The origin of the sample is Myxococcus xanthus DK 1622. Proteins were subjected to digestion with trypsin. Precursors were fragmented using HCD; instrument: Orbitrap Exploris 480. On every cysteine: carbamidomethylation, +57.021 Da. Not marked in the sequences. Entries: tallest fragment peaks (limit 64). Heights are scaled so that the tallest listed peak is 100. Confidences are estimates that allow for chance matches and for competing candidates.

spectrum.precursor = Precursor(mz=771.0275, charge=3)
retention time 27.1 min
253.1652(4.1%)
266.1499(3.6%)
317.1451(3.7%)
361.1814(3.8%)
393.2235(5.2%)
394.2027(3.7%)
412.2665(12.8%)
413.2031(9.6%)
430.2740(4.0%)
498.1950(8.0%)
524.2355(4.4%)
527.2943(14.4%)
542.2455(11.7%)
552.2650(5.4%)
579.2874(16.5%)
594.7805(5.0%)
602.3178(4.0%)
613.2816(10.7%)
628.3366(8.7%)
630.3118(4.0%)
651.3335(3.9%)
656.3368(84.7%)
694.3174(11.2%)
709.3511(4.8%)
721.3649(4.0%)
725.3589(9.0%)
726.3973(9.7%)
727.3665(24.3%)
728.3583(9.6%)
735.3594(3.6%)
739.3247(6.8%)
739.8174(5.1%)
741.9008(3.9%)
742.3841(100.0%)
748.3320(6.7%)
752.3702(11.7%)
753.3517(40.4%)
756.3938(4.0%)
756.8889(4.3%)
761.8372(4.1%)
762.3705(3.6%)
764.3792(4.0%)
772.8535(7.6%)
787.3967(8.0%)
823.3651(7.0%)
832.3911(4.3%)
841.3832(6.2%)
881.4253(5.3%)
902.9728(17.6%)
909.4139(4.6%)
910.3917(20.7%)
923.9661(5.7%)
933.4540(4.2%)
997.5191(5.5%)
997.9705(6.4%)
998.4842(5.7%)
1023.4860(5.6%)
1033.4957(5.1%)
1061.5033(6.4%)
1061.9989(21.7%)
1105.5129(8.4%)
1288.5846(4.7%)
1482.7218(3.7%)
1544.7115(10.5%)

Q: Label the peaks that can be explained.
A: 393.2235 (y3) | 579.2874 (y5) | 694.3174 (y6) | 823.3651 (y7) | 910.3917 (y8) | 1023.4860 (y9) | 1544.7115 (y14) | 772.8535 (y14(2+)) | 841.3832 (y15(2+)) | 933.4540 (y17(2+)) | 997.9705 (y18(2+)) | 1033.4957 (y19(2+)) | 1061.9989 (y20(2+)) | 1105.5129 (y21(2+)) | 317.1451 (b4) | 630.3118 (b7) | 1288.5846 (b13) | 832.3911 (y15-H2O(2+)) | 602.3178 (a7)

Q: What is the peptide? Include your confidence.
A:
* TSGAEAIHPGYGFLSEN(deam)ADFAR: 0.99